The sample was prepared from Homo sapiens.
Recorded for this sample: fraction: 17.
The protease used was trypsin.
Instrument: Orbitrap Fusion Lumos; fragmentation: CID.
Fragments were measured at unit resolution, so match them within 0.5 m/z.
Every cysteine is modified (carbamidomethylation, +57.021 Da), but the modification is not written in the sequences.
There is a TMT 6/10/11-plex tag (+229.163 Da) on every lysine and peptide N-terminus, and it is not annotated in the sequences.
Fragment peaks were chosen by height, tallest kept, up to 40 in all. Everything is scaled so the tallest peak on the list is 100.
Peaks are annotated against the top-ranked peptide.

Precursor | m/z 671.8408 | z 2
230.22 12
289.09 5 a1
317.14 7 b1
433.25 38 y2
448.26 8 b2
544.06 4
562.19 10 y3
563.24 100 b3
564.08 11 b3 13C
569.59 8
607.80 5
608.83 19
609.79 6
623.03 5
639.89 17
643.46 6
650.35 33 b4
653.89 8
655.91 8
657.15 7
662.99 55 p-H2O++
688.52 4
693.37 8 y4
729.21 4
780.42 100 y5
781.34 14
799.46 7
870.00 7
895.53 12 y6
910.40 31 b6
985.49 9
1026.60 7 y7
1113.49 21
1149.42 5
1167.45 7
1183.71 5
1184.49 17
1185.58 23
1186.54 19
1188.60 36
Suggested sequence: SMDSMEGK
P(correct): 99%
Calculated mass: 1341.6674 Da
Precursor error: -0.3 ppm
Share of listed intensity explained: 60%
Bonds covered: 6 of 7
Taxon: Homo sapiens